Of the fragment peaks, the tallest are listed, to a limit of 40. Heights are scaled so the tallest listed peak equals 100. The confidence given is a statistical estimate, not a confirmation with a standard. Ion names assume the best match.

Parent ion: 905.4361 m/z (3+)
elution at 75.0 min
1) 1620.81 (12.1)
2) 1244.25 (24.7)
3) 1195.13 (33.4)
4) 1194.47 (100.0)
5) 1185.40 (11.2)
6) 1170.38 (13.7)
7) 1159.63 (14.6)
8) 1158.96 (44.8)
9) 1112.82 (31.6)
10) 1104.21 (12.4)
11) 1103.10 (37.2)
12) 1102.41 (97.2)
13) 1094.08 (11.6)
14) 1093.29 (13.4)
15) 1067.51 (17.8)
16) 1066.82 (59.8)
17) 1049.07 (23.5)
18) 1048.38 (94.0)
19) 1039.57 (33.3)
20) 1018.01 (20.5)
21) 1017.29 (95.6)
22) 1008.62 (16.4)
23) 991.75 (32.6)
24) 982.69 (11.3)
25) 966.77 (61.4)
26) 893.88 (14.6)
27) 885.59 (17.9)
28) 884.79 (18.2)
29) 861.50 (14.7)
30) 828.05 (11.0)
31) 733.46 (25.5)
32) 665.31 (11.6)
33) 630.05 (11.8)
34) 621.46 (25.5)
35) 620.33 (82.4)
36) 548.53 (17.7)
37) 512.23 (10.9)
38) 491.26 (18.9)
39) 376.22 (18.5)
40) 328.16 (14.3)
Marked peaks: [(376.22, "y1 +K(tmt)"), (491.26, "y2 +D"), (620.33, "y3 +E"), (733.46, "y4 +I"), (861.50, "y5 +Q"), (548.53, "y7++ +SM(ox)"), (630.05, "y8++ +Y"), (828.05, "y12++"), (884.79, "y13++ +N"), (966.77, "y14++ +Y"), (1017.29, "y15++ +T"), (1066.82, "y16++ +V"), (1102.41, "y17++ +A"), (1158.96, "y18++ +I"), (1194.47, "y19++ +A"), (328.16, "b3 +NNV"), (512.23, "b5 +AI"), (991.75, "b18++"), (1048.38, "b19++ +I"), (1112.82, "b20++ +E"), (1170.38, "b21++ +D"), (665.31, "b7-NH3"), (982.69, "b18-H2O++"), (1008.62, "y6 or y15-NH3++"), (621.46, "y3 iso1")]
Best candidate: NNVAIAVTYNHDGSYSM(ox)QIEDK(tmt), 99%
Molecular formula: C113[13C]4H181N30[15N]O41S
Monoisotopic mass: 2713.2856 Da
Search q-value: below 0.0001
Source protein: Methylcrotonoyl-CoA carboxylase subunit alpha, mitochondrial (MCCC1, Q96RQ3)
Protein positions: 560-581
Organism: Homo sapiens
Measured neutral mass: 2713.286 Da

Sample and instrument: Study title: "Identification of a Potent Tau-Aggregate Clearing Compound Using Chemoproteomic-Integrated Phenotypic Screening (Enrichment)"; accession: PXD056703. This one is from Homo sapiens. Sample details: strain: SH-SY5Y; material: cell lysate; extract: streptavidin enrichment of probe-labelled proteins. Protease used: trypsin. Instrument: Orbitrap Fusion Lumos (fragmentation by CID). Fragment m/z values are accurate only to about 0.5.